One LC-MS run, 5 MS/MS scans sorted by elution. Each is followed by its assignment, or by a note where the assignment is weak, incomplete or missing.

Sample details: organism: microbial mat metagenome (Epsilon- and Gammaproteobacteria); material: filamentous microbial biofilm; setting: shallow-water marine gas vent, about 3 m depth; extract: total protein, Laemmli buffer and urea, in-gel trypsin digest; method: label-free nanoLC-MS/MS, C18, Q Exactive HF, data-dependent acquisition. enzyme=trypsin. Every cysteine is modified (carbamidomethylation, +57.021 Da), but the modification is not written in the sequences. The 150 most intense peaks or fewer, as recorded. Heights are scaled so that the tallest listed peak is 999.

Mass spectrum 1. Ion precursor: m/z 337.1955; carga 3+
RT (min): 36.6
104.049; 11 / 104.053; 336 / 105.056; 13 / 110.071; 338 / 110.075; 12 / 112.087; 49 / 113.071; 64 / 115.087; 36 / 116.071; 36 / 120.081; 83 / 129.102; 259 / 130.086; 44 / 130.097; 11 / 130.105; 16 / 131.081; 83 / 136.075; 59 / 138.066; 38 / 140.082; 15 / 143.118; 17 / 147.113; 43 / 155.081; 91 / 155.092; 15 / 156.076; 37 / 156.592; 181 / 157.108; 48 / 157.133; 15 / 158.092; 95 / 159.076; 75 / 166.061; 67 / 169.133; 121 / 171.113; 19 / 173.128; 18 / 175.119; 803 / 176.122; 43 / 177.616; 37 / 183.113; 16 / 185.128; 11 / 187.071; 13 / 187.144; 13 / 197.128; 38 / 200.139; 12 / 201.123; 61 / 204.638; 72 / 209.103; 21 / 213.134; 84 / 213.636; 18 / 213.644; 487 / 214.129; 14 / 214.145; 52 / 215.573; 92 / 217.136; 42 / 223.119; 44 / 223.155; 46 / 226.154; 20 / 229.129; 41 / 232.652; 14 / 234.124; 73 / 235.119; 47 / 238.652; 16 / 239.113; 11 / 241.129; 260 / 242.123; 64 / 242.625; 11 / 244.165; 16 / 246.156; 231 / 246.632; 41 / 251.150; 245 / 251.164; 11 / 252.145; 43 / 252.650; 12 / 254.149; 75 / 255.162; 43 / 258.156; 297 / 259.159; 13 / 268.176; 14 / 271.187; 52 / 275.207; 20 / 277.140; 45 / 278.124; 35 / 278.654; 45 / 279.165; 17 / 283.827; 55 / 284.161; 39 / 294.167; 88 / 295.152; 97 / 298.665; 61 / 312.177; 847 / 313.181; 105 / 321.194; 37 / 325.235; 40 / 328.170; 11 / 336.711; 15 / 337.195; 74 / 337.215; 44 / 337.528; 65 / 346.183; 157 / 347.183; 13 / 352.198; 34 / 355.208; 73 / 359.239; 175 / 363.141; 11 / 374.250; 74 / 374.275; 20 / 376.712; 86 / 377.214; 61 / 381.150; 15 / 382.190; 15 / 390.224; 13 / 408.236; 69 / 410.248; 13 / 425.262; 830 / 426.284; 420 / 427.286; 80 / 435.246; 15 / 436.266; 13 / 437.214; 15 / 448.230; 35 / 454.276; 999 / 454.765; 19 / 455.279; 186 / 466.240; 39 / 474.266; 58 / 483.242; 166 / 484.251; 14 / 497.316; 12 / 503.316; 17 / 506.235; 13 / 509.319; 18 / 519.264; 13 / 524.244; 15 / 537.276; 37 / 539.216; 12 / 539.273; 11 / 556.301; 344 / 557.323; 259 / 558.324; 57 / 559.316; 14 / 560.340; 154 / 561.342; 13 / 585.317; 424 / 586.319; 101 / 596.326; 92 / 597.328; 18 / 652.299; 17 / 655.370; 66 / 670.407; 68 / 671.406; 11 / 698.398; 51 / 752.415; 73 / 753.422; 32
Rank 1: SR[Methyl]PVMLHR
Reliability: 45%
Other contenders: SR[Methyl]PVMIHR (confidence 45%); none of these (confidence 10%)
I/L variants: identical fragment masses.
Assigned peaks under the best match: 175.119 = y1 +R, 312.177 = y2 +H, 156.592 = y2^2, 425.262 = y3 +L, 213.134 = y3^2, 556.301 = y4 +M, 278.654 = y4^2, 655.370 = y5 +V, 752.415 = y6 +P, 376.712 = y6^2, 258.156 = b2 +SR[Methyl], 355.208 = b3 +P, 454.276 = b4 +V, 585.317 = b5 +M, 698.398 = b6 +L, 157.108 = y1-H2O, 158.092 = y1-NH3, 294.167 = y2-H2O, 295.152 = y2-NH3, 408.236 = y3-NH3, 539.273 = y4-NH3, 241.129 = b2-NH3, 436.266 = b4-H2O, 426.284 = a4, 557.323 = a5, 670.407 = a6, 337.195 = p^3, 169.133 = PV-CO internal, 197.128 = PV internal, 223.155 = LH-CO internal, 251.150 = LH internal, 268.176 = R[Methyl]P internal, 328.170 = PVM internal, 382.190 = MLH internal, 104.053 = imm(M), 110.071 = imm(H), 112.087 = imm(R-NH3), 105.056 = imm(M) 13C, 176.122 = y1 13C, 213.636 = y3^2 13C, 259.159 = b2 13C, 313.181 = y2 13C, 337.528 = p^3 13C, 377.214 = y6^2 13C, 427.286 = a4 13C, 455.279 = b4 13C, 558.324 = a5 13C, 586.319 = b5 13C, 671.406 = a6 13C, 753.422 = y6 13C

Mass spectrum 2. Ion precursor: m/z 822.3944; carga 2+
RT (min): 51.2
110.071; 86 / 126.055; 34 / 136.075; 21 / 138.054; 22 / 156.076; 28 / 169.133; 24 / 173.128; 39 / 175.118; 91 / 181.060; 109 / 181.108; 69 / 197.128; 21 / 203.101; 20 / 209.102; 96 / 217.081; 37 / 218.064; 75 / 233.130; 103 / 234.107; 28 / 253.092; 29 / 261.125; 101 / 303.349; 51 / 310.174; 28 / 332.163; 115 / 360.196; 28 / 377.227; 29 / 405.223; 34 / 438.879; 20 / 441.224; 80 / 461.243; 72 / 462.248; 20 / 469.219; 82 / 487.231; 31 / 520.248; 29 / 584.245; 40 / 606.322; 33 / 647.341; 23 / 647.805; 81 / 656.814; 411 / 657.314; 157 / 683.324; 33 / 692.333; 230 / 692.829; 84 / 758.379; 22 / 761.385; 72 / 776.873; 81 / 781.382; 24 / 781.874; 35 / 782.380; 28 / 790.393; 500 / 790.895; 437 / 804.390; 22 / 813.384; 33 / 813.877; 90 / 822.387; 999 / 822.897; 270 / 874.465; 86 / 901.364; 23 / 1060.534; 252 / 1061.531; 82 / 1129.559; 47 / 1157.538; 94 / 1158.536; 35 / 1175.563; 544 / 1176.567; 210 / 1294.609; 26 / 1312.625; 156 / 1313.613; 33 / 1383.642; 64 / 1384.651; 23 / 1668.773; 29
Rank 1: M[Oxidation]IAHN[Deamidated]GEINSVTANR
Reliability: 99%
Error: +0.6 ppm; Order taken from the database: M1-I2, G6-E7, S10-V11, A13-N14
Assigned peaks: 175.118 = y1 +R, 360.196 = y3 +AN, 461.243 = y4 +T, 647.341 = y6 +SV, 761.385 = y7 +N, 874.465 = y8 +I, 1060.534 = y10 +GE, 1175.563 = y11 +N[Deamidated], 1312.625 = y12 +H, 656.814 = y12^2, 1383.642 = y13 +A, 692.333 = y13^2, 261.125 = b2 +M[Oxidation]I, 332.163 = b3 +A, 469.219 = b4 +H, 584.245 = b5 +N[Deamidated], 1157.538 = y11-H2O, 1294.609 = y12-H2O, 647.805 = y12-H2O^2, 683.324 = y13-H2O^2, 197.128 = b2-CH4SO, 405.223 = b4-CH4SO, 520.248 = b5-CH4SO, 233.130 = a2, 441.224 = a4, 790.393 = p-CH4SO^2, 813.384 = p-H2O^2, 813.877 = p-NH3^2, 822.387 = p^2, 181.108 = AH-CO internal, 209.102 = AH internal, 253.092 = HN[Deamidated] internal, 110.071 = imm(H), 462.248 = y4 13C, 657.314 = y12^2 13C, 692.829 = y13^2 13C, 790.895 = p-CH4SO^2 13C, 1061.531 = y10 13C, 1158.536 = y11-H2O 13C, 1176.567 = y11 13C, 1384.651 = y13 13C

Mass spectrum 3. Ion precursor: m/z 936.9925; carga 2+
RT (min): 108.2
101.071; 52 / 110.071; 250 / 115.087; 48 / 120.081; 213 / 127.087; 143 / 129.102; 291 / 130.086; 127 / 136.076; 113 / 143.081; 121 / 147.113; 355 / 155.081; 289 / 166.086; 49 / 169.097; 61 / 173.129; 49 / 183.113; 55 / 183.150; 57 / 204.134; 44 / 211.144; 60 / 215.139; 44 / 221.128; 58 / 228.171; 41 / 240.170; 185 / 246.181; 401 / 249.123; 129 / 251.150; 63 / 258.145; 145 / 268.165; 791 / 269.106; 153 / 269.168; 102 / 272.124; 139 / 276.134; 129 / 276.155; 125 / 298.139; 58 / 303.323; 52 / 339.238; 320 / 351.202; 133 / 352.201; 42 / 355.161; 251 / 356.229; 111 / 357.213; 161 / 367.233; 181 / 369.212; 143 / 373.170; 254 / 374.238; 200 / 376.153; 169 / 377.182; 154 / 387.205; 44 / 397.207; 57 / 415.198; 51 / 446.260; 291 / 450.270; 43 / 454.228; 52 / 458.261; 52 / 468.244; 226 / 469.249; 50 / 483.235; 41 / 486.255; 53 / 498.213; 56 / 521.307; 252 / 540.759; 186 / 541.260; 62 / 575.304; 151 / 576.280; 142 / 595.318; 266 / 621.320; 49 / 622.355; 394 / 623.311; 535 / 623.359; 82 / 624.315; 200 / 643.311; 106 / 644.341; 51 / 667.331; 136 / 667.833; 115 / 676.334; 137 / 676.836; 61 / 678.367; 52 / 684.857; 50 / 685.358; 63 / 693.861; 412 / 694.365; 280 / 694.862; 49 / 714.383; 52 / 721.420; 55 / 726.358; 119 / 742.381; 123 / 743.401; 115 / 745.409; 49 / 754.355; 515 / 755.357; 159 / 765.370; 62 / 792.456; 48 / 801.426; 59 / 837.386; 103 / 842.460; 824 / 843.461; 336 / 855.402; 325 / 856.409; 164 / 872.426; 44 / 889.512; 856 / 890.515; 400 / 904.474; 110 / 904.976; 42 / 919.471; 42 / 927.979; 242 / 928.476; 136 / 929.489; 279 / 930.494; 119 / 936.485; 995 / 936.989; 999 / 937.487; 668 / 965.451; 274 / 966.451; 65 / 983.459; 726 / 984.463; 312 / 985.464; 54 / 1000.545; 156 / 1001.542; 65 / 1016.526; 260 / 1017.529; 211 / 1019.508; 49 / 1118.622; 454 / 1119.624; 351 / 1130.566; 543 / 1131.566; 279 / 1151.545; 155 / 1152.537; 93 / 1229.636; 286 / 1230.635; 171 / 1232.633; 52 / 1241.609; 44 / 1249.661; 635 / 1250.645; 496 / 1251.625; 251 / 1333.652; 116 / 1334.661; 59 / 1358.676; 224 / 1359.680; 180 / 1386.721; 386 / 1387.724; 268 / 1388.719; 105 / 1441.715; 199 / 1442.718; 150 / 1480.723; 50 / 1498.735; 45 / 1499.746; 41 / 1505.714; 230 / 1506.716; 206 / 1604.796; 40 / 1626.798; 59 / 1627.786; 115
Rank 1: AAETLHMTQPAVTFQVK picked at isotope +1
Reliability: 99%
Order taken from the database: none
Assigned peaks: 147.113 = y1 +K, 246.181 = y2 +V, 374.238 = y3 +Q, 521.307 = y4 +F, 622.355 = y5 +T, 721.420 = y6 +V, 792.456 = y7 +A, 889.512 = y8 +P, 1118.622 = y10 +TQ, 1249.661 = y11 +M, 1386.721 = y12 +H, 693.861 = y12^2, 143.081 = b2 +AA, 272.124 = b3 +E, 373.170 = b4 +T, 486.255 = b5 +L, 623.311 = b6 +H, 754.355 = b7 +M, 855.402 = b8 +T, 983.459 = b9 +Q, 540.759 = b10^2 +P, 1151.545 = b11 +A, 576.280 = b11^2, 676.334 = b13^2 +VT, 1498.735 = b14 +F, 1626.798 = b15 +Q, 129.102 = y1-H2O, 130.086 = y1-NH3, 228.171 = y2-H2O, 356.229 = y3-H2O, 357.213 = y3-NH3, 1000.545 = y9-NH3, 1232.633 = y11-NH3, 684.857 = y12-H2O^2, 355.161 = b4-H2O, 468.244 = b5-H2O, 837.386 = b8-H2O, 965.451 = b9-H2O, 1333.652 = b13-H2O, 667.331 = b13-H2O^2, 1480.723 = b14-H2O, 115.087 = a2, 458.261 = a5, 595.318 = a6, 726.358 = a7, 927.979 = p-NH3^2, 936.485 = p^2, 169.097 = PA internal, 215.139 = TL internal, 221.128 = TF-CO internal, 249.123 = TF internal, 251.150 = LH internal, 268.165 = PAV internal, 269.106 = HM internal, 276.134 = FQ internal, 369.212 = PAVT internal, 377.182 = TFQ internal, 483.235 = TLHM internal, 498.213 = HMTQ internal, 644.341 = PAVTFQ internal, 101.071 = imm(Q), 110.071 = imm(H), 120.081 = imm(F), 269.168 = PAV internal 13C, 469.249 = b5-H2O 13C, 541.260 = b10^2 13C, 623.359 = y5 13C, 624.315 = b6 13C, 667.833 = b13-H2O^2 13C, 676.836 = b13^2 13C, 685.358 = y12-H2O^2 13C, 694.365 = y12^2 13C, 694.862 = y12^2 13C2, 755.357 = b7 13C, 856.409 = b8 13C, 890.515 = y8 13C, 928.476 = p-NH3^2 13C, 936.989 = p^2 13C, 937.487 = p^2 13C2, 966.451 = b9-H2O 13C, 984.463 = b9 13C, 985.464 = b9 13C2, 1001.542 = y9-NH3 13C, 1119.624 = y10 13C, 1334.661 = b13-H2O 13C, 1387.724 = y12 13C, 1388.719 = y12 13C2, 1499.746 = b14 13C

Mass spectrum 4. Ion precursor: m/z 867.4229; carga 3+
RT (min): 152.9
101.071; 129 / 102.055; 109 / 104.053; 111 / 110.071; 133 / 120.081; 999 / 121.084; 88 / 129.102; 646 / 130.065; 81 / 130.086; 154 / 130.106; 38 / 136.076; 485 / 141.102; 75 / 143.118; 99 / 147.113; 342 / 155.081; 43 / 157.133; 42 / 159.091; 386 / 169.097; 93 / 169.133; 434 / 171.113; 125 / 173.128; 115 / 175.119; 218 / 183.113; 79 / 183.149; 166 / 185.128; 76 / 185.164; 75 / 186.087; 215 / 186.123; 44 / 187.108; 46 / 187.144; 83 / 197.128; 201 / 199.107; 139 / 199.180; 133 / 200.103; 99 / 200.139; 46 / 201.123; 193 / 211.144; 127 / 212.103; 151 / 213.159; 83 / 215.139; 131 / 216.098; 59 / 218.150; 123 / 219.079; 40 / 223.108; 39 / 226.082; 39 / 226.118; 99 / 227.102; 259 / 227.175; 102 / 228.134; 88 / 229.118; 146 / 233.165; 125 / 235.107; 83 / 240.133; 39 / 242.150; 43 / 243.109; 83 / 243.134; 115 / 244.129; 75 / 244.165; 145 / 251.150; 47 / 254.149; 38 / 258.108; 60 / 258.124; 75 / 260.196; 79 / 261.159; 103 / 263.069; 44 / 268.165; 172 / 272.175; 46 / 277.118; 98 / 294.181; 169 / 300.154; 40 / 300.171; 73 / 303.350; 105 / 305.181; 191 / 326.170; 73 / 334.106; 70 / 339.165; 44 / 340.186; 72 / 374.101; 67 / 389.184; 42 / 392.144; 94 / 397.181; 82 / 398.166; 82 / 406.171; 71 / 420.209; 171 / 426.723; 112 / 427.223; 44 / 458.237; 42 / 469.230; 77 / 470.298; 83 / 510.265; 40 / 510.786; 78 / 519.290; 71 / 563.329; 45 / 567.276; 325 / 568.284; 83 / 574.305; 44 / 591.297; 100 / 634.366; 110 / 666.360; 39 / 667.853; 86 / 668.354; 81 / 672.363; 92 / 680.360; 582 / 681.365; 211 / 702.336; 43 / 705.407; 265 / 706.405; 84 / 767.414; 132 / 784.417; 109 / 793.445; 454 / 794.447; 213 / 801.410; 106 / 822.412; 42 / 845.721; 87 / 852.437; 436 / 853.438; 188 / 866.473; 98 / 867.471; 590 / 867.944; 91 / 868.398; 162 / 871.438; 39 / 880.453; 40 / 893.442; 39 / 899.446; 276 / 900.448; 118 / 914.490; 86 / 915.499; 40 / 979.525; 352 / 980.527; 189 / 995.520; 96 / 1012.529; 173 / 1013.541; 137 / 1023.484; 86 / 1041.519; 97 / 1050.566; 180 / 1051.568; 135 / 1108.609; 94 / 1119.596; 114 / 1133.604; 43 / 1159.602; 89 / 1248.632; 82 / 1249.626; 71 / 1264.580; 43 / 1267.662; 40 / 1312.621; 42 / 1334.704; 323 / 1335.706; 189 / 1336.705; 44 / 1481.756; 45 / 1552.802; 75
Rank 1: none found

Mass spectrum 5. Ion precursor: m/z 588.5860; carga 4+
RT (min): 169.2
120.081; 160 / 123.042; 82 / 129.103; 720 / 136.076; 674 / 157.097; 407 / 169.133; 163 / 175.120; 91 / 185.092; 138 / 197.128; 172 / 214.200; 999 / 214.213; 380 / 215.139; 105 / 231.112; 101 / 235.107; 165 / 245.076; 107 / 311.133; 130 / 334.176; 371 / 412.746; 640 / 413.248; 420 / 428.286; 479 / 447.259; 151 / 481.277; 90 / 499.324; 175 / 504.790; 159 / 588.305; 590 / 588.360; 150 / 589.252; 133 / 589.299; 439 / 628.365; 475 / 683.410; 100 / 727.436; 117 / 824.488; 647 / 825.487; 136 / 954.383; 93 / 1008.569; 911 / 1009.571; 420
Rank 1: GVQTLLDAVVAYLPSPVEAPAIK
Reliability: 90%
Error: +0.0 ppm; Order taken from the database: G1-V2, Q3-L13, P14-S15, P20-K23
Assigned peaks: 428.286 = y4, 499.324 = y5 +A, 628.365 = y6 +E, 727.436 = y7 +V, 824.488 = y8 +P, 412.746 = y8^2, 1008.569 = y10 +PS, 504.790 = y10^2, 157.097 = b2 +GV, 447.259 = y9-H2O^2, 481.277 = b5-H2O, 129.103 = a2, 169.133 = PV-CO internal, 185.092 = PS internal, 197.128 = PV internal, 215.139 = TL internal, 235.107 = AY internal, 334.176 = VAY internal, 136.076 = imm(Y), 413.248 = y8^2 13C, 825.487 = y8 13C, 1009.571 = y10 13C